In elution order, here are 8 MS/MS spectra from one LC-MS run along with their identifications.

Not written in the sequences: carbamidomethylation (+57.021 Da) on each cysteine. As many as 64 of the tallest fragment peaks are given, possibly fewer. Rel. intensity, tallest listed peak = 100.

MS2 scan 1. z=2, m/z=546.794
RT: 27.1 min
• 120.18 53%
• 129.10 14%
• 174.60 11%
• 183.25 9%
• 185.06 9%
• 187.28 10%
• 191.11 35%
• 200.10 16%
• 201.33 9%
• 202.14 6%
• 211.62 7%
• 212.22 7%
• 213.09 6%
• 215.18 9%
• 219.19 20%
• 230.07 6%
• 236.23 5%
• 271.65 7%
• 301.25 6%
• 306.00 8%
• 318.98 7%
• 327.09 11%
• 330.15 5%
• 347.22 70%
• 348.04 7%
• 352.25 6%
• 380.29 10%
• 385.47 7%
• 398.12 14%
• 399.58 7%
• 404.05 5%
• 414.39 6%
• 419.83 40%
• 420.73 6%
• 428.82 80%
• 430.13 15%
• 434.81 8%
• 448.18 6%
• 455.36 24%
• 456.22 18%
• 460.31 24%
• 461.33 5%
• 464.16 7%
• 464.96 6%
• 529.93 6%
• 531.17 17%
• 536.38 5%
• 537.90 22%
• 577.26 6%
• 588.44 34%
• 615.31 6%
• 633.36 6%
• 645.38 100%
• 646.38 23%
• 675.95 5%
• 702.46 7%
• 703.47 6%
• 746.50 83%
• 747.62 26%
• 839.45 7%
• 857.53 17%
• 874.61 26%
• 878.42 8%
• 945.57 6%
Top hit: FAQTGGAITAR
Certainty: secure
Runners-up: none found
Modifications: none | Formula: C47H77N15O15 | Backbone bonds with an ion: 6 of 10
Interpreted peaks:
• 120.18 53% <unknown>
• 129.10 14% <unknown>
• 174.60 11% <unknown>
• 183.25 9% <unknown>
• 185.06 9% <unknown>
• 187.28 10% <unknown>
• 191.11 35% <a2>
• 200.10 16% <unknown>
• 201.33 9% <unknown>
• 202.14 6% <unknown>
• 211.62 7% <unknown>
• 212.22 7% <unknown>
• 213.09 6% <unknown>
• 215.18 9% <unknown>
• 219.19 20% <b2>
• 230.07 6% <unknown>
• 236.23 5% <unknown>
• 271.65 7% <unknown>
• 301.25 6% <unknown>
• 306.00 8% <unknown>
• 318.98 7% <unknown>
• 327.09 11% <unknown>
• 330.15 5% <unknown>
• 347.22 70% <y3 or b3>
• 348.04 7% <unknown>
• 352.25 6% <unknown>
• 380.29 10% <unknown>
• 385.47 7% <unknown>
• 398.12 14% <unknown>
• 399.58 7% <unknown>
• 404.05 5% <unknown>
• 414.39 6% <unknown>
• 419.83 40% <unknown>
• 420.73 6% <unknown>
• 428.82 80% <y9-H2O 2+>
• 430.13 15% <b4-H2O>
• 434.81 8% <unknown>
• 448.18 6% <b4>
• 455.36 24% <unknown>
• 456.22 18% <unknown>
• 460.31 24% <y4>
• 461.33 5% <y4 isotope>
• 464.16 7% <unknown>
• 464.96 6% <unknown>
• 529.93 6% <unknown>
• 531.17 17% <unknown>
• 536.38 5% <unknown>
• 537.90 22% <prec-H2O 2+>
• 577.26 6% <unknown>
• 588.44 34% <y6>
• 615.31 6% <b7-H2O>
• 633.36 6% <b7>
• 645.38 100% <y7>
• 646.38 23% <y7 isotope>
• 675.95 5% <unknown>
• 702.46 7% <unknown>
• 703.47 6% <unknown>
• 746.50 83% <y8>
• 747.62 26% <y8 isotope>
• 839.45 7% <unknown>
• 857.53 17% <y9-NH3>
• 874.61 26% <y9>
• 878.42 8% <unknown>
• 945.57 6% <y10>

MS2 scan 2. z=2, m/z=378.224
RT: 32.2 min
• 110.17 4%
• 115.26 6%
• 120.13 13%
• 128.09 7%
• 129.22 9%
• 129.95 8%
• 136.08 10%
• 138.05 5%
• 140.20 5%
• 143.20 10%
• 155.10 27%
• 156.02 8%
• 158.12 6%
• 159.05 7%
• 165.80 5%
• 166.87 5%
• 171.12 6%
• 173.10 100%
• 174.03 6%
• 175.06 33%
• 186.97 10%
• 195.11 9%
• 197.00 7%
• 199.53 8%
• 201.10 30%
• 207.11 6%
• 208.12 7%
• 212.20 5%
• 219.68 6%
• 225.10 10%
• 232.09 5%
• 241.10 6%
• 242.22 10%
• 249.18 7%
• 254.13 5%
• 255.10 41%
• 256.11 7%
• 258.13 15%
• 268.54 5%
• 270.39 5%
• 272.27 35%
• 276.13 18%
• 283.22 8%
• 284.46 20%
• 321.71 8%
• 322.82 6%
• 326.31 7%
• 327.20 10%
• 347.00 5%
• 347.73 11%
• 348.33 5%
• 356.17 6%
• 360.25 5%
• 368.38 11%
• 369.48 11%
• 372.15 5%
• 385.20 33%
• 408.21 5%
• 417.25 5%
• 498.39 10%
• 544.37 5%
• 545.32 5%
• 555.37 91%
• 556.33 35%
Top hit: AEGLLPR
Certainty: secure
Runners-up: none found
Modifications: none | Formula: C33H58N10O10 | Backbone bonds with an ion: 5 of 6
Interpreted peaks:
• 110.17 4% <unknown>
• 115.26 6% <unknown>
• 120.13 13% <unknown>
• 128.09 7% <unknown>
• 129.22 9% <unknown>
• 129.95 8% <unknown>
• 136.08 10% <unknown>
• 138.05 5% <unknown>
• 140.20 5% <unknown>
• 143.20 10% <unknown>
• 155.10 27% <unknown>
• 156.02 8% <unknown>
• 158.12 6% <y1-NH3>
• 159.05 7% <unknown>
• 165.80 5% <unknown>
• 166.87 5% <unknown>
• 171.12 6% <unknown>
• 173.10 100% <a2>
• 174.03 6% <unknown>
• 175.06 33% <y1>
• 186.97 10% <unknown>
• 195.11 9% <unknown>
• 197.00 7% <unknown>
• 199.53 8% <unknown>
• 201.10 30% <b2>
• 207.11 6% <unknown>
• 208.12 7% <unknown>
• 212.20 5% <unknown>
• 219.68 6% <unknown>
• 225.10 10% <unknown>
• 232.09 5% <unknown>
• 241.10 6% <unknown>
• 242.22 10% <unknown>
• 249.18 7% <unknown>
• 254.13 5% <y2-H2O>
• 255.10 41% <unknown>
• 256.11 7% <unknown>
• 258.13 15% <b3>
• 268.54 5% <unknown>
• 270.39 5% <unknown>
• 272.27 35% <y2>
• 276.13 18% <unknown>
• 283.22 8% <unknown>
• 284.46 20% <unknown>
• 321.71 8% <unknown>
• 322.82 6% <unknown>
• 326.31 7% <unknown>
• 327.20 10% <unknown>
• 347.00 5% <unknown>
• 347.73 11% <unknown>
• 348.33 5% <unknown>
• 356.17 6% <unknown>
• 360.25 5% <unknown>
• 368.38 11% <unknown>
• 369.48 11% <prec-H2O 2+>
• 372.15 5% <unknown>
• 385.20 33% <y3>
• 408.21 5% <unknown>
• 417.25 5% <unknown>
• 498.39 10% <y4>
• 544.37 5% <unknown>
• 545.32 5% <unknown>
• 555.37 91% <y5>
• 556.33 35% <y5 isotope>

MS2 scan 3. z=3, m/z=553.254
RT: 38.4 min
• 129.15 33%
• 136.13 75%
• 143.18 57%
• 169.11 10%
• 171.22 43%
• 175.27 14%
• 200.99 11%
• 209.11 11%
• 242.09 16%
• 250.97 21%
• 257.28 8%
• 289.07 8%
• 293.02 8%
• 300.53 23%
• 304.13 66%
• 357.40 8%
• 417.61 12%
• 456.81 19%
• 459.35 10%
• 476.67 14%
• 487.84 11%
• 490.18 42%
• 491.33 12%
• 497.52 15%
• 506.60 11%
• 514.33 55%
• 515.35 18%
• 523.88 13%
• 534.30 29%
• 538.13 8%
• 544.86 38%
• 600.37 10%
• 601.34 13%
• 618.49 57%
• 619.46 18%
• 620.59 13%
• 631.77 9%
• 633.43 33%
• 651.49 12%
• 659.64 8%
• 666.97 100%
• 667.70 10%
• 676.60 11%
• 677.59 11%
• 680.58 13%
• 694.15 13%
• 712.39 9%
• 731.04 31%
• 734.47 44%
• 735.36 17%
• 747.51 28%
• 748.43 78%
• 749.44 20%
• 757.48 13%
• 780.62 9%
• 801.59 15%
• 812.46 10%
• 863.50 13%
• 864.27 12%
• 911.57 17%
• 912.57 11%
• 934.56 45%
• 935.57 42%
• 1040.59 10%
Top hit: DRYVVDYEQADER
Certainty: secure
Runners-up: none found
Modifications: none | Formula: C70H104N20O27 | Backbone bonds with an ion: 9 of 12
Interpreted peaks:
• 129.15 33% <unknown>
• 136.13 75% <imm Y>
• 143.18 57% <unknown>
• 169.11 10% <unknown>
• 171.22 43% <unknown>
• 175.27 14% <y1>
• 200.99 11% <unknown>
• 209.11 11% <unknown>
• 242.09 16% <unknown>
• 250.97 21% <unknown>
• 257.28 8% <unknown>
• 289.07 8% <unknown>
• 293.02 8% <unknown>
• 300.53 23% <unknown>
• 304.13 66% <y2>
• 357.40 8% <unknown>
• 417.61 12% <unknown>
• 456.81 19% <unknown>
• 459.35 10% <unknown>
• 476.67 14% <unknown>
• 487.84 11% <unknown>
• 490.18 42% <y4>
• 491.33 12% <y4 isotope>
• 497.52 15% <unknown>
• 506.60 11% <unknown>
• 514.33 55% <unknown>
• 515.35 18% <unknown>
• 523.88 13% <unknown>
• 534.30 29% <b4>
• 538.13 8% <unknown>
• 544.86 38% <unknown>
• 600.37 10% <y5-H2O>
• 601.34 13% <y5-NH3>
• 618.49 57% <y5>
• 619.46 18% <y5 isotope>
• 620.59 13% <unknown>
• 631.77 9% <unknown>
• 633.43 33% <b5>
• 651.49 12% <unknown>
• 659.64 8% <unknown>
• 666.97 100% <unknown>
• 667.70 10% <unknown>
• 676.60 11% <unknown>
• 677.59 11% <unknown>
• 680.58 13% <unknown>
• 694.15 13% <y11 2+>
• 712.39 9% <unknown>
• 731.04 31% <unknown>
• 734.47 44% <unknown>
• 735.36 17% <unknown>
• 747.51 28% <y6>
• 748.43 78% <b6>
• 749.44 20% <b6 isotope>
• 757.48 13% <unknown>
• 780.62 9% <unknown>
• 801.59 15% <unknown>
• 812.46 10% <unknown>
• 863.50 13% <unknown>
• 864.27 12% <unknown>
• 911.57 17% <b7>
• 912.57 11% <b7 isotope>
• 934.56 45% <unknown>
• 935.57 42% <unknown>
• 1040.59 10% <b8>

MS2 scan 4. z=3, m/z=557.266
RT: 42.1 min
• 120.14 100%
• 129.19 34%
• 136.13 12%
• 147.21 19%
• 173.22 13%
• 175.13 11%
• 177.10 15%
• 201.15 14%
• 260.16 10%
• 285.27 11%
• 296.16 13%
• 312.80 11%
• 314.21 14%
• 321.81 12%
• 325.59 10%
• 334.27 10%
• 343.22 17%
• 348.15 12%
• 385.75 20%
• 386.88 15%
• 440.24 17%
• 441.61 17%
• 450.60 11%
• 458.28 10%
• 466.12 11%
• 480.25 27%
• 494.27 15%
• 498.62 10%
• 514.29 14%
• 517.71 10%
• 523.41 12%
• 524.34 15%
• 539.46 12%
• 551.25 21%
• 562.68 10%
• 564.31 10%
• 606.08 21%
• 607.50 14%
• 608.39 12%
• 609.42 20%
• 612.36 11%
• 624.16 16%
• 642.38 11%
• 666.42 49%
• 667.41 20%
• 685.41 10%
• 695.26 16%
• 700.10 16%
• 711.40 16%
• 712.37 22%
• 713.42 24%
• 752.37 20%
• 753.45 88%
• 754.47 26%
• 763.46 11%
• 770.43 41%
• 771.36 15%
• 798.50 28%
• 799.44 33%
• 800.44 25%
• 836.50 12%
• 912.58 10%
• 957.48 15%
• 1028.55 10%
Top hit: EGRDPSAGFSGEGYLK
Certainty: secure
Runners-up: none found
Modifications: none | Formula: C72H108N20O26 | Backbone bonds with an ion: 11 of 15
Interpreted peaks:
• 120.14 100% <imm F>
• 129.19 34% <y1-H2O>
• 136.13 12% <imm Y>
• 147.21 19% <y1>
• 173.22 13% <unknown>
• 175.13 11% <unknown>
• 177.10 15% <unknown>
• 201.15 14% <unknown>
• 260.16 10% <y2>
• 285.27 11% <unknown>
• 296.16 13% <unknown>
• 312.80 11% <unknown>
• 314.21 14% <unknown>
• 321.81 12% <b6 2+>
• 325.59 10% <unknown>
• 334.27 10% <unknown>
• 343.22 17% <b3>
• 348.15 12% <unknown>
• 385.75 20% <b8 2+>
• 386.88 15% <unknown>
• 440.24 17% <b4-H2O>
• 441.61 17% <unknown>
• 450.60 11% <unknown>
• 458.28 10% <b4>
• 466.12 11% <unknown>
• 480.25 27% <y4>
• 494.27 15% <unknown>
• 498.62 10% <unknown>
• 514.29 14% <unknown>
• 517.71 10% <unknown>
• 523.41 12% <unknown>
• 524.34 15% <unknown>
• 539.46 12% <unknown>
• 551.25 21% <unknown>
• 562.68 10% <unknown>
• 564.31 10% <unknown>
• 606.08 21% <unknown>
• 607.50 14% <unknown>
• 608.39 12% <unknown>
• 609.42 20% <y5>
• 612.36 11% <unknown>
• 624.16 16% <unknown>
• 642.38 11% <b6>
• 666.42 49% <y6>
• 667.41 20% <y6 isotope>
• 685.41 10% <a7>
• 695.26 16% <unknown>
• 700.10 16% <unknown>
• 711.40 16% <unknown>
• 712.37 22% <unknown>
• 713.42 24% <b7>
• 752.37 20% <b8-H2O>
• 753.45 88% <y7>
• 754.47 26% <y7 isotope>
• 763.46 11% <unknown>
• 770.43 41% <b8>
• 771.36 15% <b8 isotope>
• 798.50 28% <unknown>
• 799.44 33% <unknown>
• 800.44 25% <unknown>
• 836.50 12% <unknown>
• 912.58 10% <unknown>
• 957.48 15% <y9>
• 1028.55 10% <y10>

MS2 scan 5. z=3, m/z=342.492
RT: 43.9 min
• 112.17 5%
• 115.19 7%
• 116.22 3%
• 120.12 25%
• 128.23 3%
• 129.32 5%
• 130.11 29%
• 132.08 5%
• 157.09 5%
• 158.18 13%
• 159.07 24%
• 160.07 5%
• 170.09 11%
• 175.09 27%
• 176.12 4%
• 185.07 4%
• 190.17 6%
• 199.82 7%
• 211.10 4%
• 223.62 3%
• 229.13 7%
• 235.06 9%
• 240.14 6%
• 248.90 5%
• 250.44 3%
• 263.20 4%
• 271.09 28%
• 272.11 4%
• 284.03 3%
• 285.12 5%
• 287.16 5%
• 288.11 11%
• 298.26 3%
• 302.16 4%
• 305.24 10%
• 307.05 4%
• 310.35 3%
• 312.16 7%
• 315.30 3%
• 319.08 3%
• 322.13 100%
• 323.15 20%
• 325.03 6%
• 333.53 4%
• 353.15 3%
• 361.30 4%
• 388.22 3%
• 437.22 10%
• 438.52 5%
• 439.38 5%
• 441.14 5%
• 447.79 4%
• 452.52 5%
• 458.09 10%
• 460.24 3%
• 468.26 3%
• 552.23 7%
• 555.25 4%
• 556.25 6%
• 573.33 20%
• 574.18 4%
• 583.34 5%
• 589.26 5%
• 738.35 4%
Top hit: MRWDDFR
Certainty: secure
Runners-up: none found
Modifications: none | Formula: C45H64N14O12S | Backbone bonds with an ion: 6 of 6
Interpreted peaks:
• 112.17 5% <unknown>
• 115.19 7% <unknown>
• 116.22 3% <unknown>
• 120.12 25% <imm F>
• 128.23 3% <unknown>
• 129.32 5% <unknown>
• 130.11 29% <unknown>
• 132.08 5% <unknown>
• 157.09 5% <y1-H2O>
• 158.18 13% <unknown>
• 159.07 24% <imm W>
• 160.07 5% <unknown>
• 170.09 11% <unknown>
• 175.09 27% <y1>
• 176.12 4% <unknown>
• 185.07 4% <unknown>
• 190.17 6% <unknown>
• 199.82 7% <unknown>
• 211.10 4% <unknown>
• 223.62 3% <unknown>
• 229.13 7% <unknown>
• 235.06 9% <unknown>
• 240.14 6% <unknown>
• 248.90 5% <unknown>
• 250.44 3% <unknown>
• 263.20 4% <unknown>
• 271.09 28% <b2-NH3>
• 272.11 4% <unknown>
• 284.03 3% <unknown>
• 285.12 5% <unknown>
• 287.16 5% <unknown>
• 288.11 11% <b2>
• 298.26 3% <unknown>
• 302.16 4% <unknown>
• 305.24 10% <y2-NH3>
• 307.05 4% <unknown>
• 310.35 3% <unknown>
• 312.16 7% <unknown>
• 315.30 3% <unknown>
• 319.08 3% <unknown>
• 322.13 100% <y2>
• 323.15 20% <unknown>
• 325.03 6% <unknown>
• 333.53 4% <unknown>
• 353.15 3% <unknown>
• 361.30 4% <unknown>
• 388.22 3% <unknown>
• 437.22 10% <y3>
• 438.52 5% <unknown>
• 439.38 5% <unknown>
• 441.14 5% <unknown>
• 447.79 4% <y6 2+>
• 452.52 5% <unknown>
• 458.09 10% <unknown>
• 460.24 3% <unknown>
• 468.26 3% <unknown>
• 552.23 7% <y4>
• 555.25 4% <unknown>
• 556.25 6% <unknown>
• 573.33 20% <unknown>
• 574.18 4% <unknown>
• 583.34 5% <unknown>
• 589.26 5% <b4>
• 738.35 4% <y5>

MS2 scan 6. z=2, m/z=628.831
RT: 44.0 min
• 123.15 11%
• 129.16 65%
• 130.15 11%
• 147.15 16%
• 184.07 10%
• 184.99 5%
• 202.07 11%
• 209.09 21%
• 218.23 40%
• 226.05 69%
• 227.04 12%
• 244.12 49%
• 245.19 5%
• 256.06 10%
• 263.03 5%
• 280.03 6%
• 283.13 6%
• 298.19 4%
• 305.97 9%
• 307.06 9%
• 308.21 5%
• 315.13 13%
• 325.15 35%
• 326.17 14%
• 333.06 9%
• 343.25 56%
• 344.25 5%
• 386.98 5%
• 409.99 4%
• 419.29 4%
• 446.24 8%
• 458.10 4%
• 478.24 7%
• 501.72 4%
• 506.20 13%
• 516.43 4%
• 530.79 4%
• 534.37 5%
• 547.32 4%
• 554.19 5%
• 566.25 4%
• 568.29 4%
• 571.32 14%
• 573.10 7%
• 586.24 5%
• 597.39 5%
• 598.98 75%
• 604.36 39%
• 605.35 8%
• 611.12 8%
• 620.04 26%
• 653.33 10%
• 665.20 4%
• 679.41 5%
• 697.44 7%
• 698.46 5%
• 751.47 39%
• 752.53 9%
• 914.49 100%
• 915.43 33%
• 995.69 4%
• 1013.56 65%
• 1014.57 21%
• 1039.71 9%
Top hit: DKVYFGTLDAK
Certainty: secure
Runners-up: none found
Modifications: none | Formula: C58H89N13O18 | Backbone bonds with an ion: 10 of 10
Interpreted peaks:
• 123.15 11% <unknown>
• 129.16 65% <y1-H2O>
• 130.15 11% <unknown>
• 147.15 16% <y1>
• 184.07 10% <unknown>
• 184.99 5% <unknown>
• 202.07 11% <unknown>
• 209.09 21% <unknown>
• 218.23 40% <y2>
• 226.05 69% <unknown>
• 227.04 12% <unknown>
• 244.12 49% <b2>
• 245.19 5% <unknown>
• 256.06 10% <unknown>
• 263.03 5% <unknown>
• 280.03 6% <unknown>
• 283.13 6% <unknown>
• 298.19 4% <unknown>
• 305.97 9% <unknown>
• 307.06 9% <unknown>
• 308.21 5% <unknown>
• 315.13 13% <y3-H2O or a3>
• 325.15 35% <b3-H2O>
• 326.17 14% <unknown>
• 333.06 9% <y3>
• 343.25 56% <b3>
• 344.25 5% <unknown>
• 386.98 5% <unknown>
• 409.99 4% <unknown>
• 419.29 4% <unknown>
• 446.24 8% <y4>
• 458.10 4% <unknown>
• 478.24 7% <a4>
• 501.72 4% <unknown>
• 506.20 13% <b4>
• 516.43 4% <unknown>
• 530.79 4% <unknown>
• 534.37 5% <unknown>
• 547.32 4% <y5>
• 554.19 5% <unknown>
• 566.25 4% <unknown>
• 568.29 4% <unknown>
• 571.32 14% <y10 2+>
• 573.10 7% <unknown>
• 586.24 5% <unknown>
• 597.39 5% <unknown>
• 598.98 75% <unknown>
• 604.36 39% <y6>
• 605.35 8% <y6 isotope>
• 611.12 8% <unknown>
• 620.04 26% <prec-H2O 2+>
• 653.33 10% <b5>
• 665.20 4% <unknown>
• 679.41 5% <unknown>
• 697.44 7% <unknown>
• 698.46 5% <unknown>
• 751.47 39% <y7>
• 752.53 9% <y7 isotope>
• 914.49 100% <y8>
• 915.43 33% <y8 isotope>
• 995.69 4% <y9-H2O>
• 1013.56 65% <y9>
• 1014.57 21% <y9 isotope>
• 1039.71 9% <unknown>

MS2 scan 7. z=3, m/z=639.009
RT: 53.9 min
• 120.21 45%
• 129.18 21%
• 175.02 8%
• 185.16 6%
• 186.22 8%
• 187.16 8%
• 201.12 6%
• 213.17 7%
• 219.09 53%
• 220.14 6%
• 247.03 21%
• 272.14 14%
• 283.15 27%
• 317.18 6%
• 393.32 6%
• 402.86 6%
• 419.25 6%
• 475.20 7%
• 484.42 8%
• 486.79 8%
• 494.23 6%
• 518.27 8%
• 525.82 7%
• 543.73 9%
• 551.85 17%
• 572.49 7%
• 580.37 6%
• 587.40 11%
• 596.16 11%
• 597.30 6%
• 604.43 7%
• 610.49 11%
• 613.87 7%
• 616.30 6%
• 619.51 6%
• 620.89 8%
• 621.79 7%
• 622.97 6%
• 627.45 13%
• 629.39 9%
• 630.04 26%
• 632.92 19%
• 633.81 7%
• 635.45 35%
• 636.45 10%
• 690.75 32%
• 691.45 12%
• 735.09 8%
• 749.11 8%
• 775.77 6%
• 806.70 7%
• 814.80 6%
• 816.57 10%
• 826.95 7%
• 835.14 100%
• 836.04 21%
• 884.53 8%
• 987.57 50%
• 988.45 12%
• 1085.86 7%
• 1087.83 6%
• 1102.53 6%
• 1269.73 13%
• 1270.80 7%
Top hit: FVGDVQPGKPAEATLMVR
Certainty: secure
Runners-up: none found
Modifications: none | Formula: C85H139N23O25S | Backbone bonds with an ion: 8 of 17
Interpreted peaks:
• 120.21 45% <imm F>
• 129.18 21% <unknown>
• 175.02 8% <y1>
• 185.16 6% <unknown>
• 186.22 8% <unknown>
• 187.16 8% <unknown>
• 201.12 6% <unknown>
• 213.17 7% <unknown>
• 219.09 53% <a2>
• 220.14 6% <unknown>
• 247.03 21% <b2>
• 272.14 14% <unknown>
• 283.15 27% <unknown>
• 317.18 6% <unknown>
• 393.32 6% <unknown>
• 402.86 6% <unknown>
• 419.25 6% <b4>
• 475.20 7% <unknown>
• 484.42 8% <unknown>
• 486.79 8% <unknown>
• 494.23 6% <unknown>
• 518.27 8% <unknown>
• 525.82 7% <unknown>
• 543.73 9% <unknown>
• 551.85 17% <unknown>
• 572.49 7% <unknown>
• 580.37 6% <unknown>
• 587.40 11% <unknown>
• 596.16 11% <unknown>
• 597.30 6% <unknown>
• 604.43 7% <b12-H2O 2+>
• 610.49 11% <unknown>
• 613.87 7% <unknown>
• 616.30 6% <unknown>
• 619.51 6% <y5>
• 620.89 8% <unknown>
• 621.79 7% <unknown>
• 622.97 6% <unknown>
• 627.45 13% <unknown>
• 629.39 9% <b6-NH3>
• 630.04 26% <unknown>
• 632.92 19% <unknown>
• 633.81 7% <unknown>
• 635.45 35% <y12 2+>
• 636.45 10% <unknown>
• 690.75 32% <unknown>
• 691.45 12% <unknown>
• 735.09 8% <unknown>
• 749.11 8% <y14 2+>
• 775.77 6% <unknown>
• 806.70 7% <y15 2+>
• 814.80 6% <unknown>
• 816.57 10% <unknown>
• 826.95 7% <unknown>
• 835.14 100% <y16 2+>
• 836.04 21% <unknown>
• 884.53 8% <y17 2+>
• 987.57 50% <y9>
• 988.45 12% <y9 isotope>
• 1085.86 7% <unknown>
• 1087.83 6% <unknown>
• 1102.53 6% <unknown>
• 1269.73 13% <y12>
• 1270.80 7% <y12 isotope>

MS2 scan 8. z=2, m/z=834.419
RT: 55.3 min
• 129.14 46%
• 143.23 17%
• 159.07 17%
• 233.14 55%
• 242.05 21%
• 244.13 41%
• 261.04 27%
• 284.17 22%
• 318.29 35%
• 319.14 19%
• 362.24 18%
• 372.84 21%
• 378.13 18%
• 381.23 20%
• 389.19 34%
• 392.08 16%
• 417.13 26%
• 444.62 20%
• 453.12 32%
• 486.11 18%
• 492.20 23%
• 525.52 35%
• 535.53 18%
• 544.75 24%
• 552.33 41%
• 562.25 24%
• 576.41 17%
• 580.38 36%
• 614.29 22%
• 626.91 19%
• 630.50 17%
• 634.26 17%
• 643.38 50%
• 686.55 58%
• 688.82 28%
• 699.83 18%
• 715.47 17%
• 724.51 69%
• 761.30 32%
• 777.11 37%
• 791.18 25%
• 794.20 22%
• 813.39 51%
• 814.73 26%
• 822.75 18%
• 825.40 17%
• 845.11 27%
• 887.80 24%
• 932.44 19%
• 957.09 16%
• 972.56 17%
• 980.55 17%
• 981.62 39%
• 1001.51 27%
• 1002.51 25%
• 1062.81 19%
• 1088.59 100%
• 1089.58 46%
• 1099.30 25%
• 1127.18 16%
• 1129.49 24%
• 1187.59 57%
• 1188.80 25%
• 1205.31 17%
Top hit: YGPYVSDGSVNATLPK
Certainty: probable
Runners-up: none found
Modifications: none | Formula: C75H114N18O25 | Backbone bonds with an ion: 7 of 15
Interpreted peaks:
• 129.14 46% <y1-H2O>
• 143.23 17% <unknown>
• 159.07 17% <unknown>
• 233.14 55% <unknown>
• 242.05 21% <unknown>
• 244.13 41% <y2>
• 261.04 27% <unknown>
• 284.17 22% <unknown>
• 318.29 35% <b3>
• 319.14 19% <unknown>
• 362.24 18% <unknown>
• 372.84 21% <unknown>
• 378.13 18% <unknown>
• 381.23 20% <unknown>
• 389.19 34% <unknown>
• 392.08 16% <unknown>
• 417.13 26% <unknown>
• 444.62 20% <unknown>
• 453.12 32% <unknown>
• 486.11 18% <unknown>
• 492.20 23% <unknown>
• 525.52 35% <unknown>
• 535.53 18% <unknown>
• 544.75 24% <y11 2+>
• 552.33 41% <a5>
• 562.25 24% <b5-H2O>
• 576.41 17% <unknown>
• 580.38 36% <b5>
• 614.29 22% <unknown>
• 626.91 19% <unknown>
• 630.50 17% <unknown>
• 634.26 17% <unknown>
• 643.38 50% <y6>
• 686.55 58% <unknown>
• 688.82 28% <unknown>
• 699.83 18% <unknown>
• 715.47 17% <unknown>
• 724.51 69% <y14 2+>
• 761.30 32% <unknown>
• 777.11 37% <unknown>
• 791.18 25% <unknown>
• 794.20 22% <unknown>
• 813.39 51% <unknown>
• 814.73 26% <unknown>
• 822.75 18% <unknown>
• 825.40 17% <prec-H2O 2+>
• 845.11 27% <unknown>
• 887.80 24% <unknown>
• 932.44 19% <unknown>
• 957.09 16% <unknown>
• 972.56 17% <unknown>
• 980.55 17% <unknown>
• 981.62 39% <unknown>
• 1001.51 27% <y10>
• 1002.51 25% <unknown>
• 1062.81 19% <unknown>
• 1088.59 100% <y11>
• 1089.58 46% <y11 isotope>
• 1099.30 25% <unknown>
• 1127.18 16% <unknown>
• 1129.49 24% <unknown>
• 1187.59 57% <y12>
• 1188.80 25% <unknown>
• 1205.31 17% <unknown>

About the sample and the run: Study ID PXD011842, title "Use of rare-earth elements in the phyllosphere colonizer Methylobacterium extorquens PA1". Species: Methylorubrum extorquens PA1. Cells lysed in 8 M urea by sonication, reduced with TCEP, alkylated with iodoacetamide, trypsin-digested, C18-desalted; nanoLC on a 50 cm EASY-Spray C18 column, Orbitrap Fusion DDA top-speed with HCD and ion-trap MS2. Recorded for this sample: strain: PA1; material: bacterial cells; setting: in planta (Arabidopsis thaliana phyllosphere). Protease for the digest: trypsin. Instrument: Orbitrap Fusion, HCD. Fragment masses are of low resolution, good to about 0.5 m/z.